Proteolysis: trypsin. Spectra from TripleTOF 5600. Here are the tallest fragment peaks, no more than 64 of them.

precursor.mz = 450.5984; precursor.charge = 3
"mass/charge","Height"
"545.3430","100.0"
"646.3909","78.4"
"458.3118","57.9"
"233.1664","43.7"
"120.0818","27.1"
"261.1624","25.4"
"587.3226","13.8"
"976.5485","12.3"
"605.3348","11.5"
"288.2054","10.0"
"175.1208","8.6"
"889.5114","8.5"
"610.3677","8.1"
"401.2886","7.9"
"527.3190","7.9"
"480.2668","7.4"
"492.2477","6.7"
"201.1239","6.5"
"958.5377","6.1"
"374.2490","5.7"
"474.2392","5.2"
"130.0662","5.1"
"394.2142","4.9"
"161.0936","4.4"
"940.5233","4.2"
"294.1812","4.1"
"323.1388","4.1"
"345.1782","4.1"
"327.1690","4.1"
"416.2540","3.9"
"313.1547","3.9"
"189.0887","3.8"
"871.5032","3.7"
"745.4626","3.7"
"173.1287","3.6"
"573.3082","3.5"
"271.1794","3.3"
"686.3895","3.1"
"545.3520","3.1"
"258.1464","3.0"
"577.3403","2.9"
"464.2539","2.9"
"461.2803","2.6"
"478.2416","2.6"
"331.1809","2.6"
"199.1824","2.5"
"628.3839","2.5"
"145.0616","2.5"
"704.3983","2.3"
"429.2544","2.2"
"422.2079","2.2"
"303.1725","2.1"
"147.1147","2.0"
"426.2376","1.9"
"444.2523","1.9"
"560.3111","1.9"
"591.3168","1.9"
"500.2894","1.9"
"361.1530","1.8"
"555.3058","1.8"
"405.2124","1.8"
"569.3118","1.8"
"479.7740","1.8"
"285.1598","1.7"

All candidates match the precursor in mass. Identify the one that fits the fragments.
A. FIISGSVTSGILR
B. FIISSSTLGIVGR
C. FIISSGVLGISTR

Answer: A
Matched b and y ions per candidate: 14 for A, 6 for B and 10 for C.

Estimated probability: 99%
What each peak is: immonium F = 120.08 | SG internal = 145.06 | TS-CO internal = 161.09 | IS-CO internal = 173.13 | y1 = 175.12 | TS internal = 189.09 | IS internal = 201.12 | a2 = 233.17 | ISG internal = 258.15 | b2 = 261.16 | y2-NH3 = 271.18 | y2 = 288.21 | ISGS internal = 345.18 | b3 = 374.25 | y3 = 401.29 | y4 = 458.31 | b4 = 461.28 | y10-H2O²⁺ = 479.77 | y10-NH3²⁺ = 480.27 | b5-H2O = 500.29 | y5 = 545.34 | a6 = 577.34 | b6-H2O = 587.32 | b6 = 605.33 | y6-H2O = 628.38 | y6 = 646.39 | b7-H2O = 686.39 | b7 = 704.40 | y7 = 745.46 | y9-H2O = 871.50 | y9 = 889.51 | y10-H2O = 958.54 | y10 = 976.55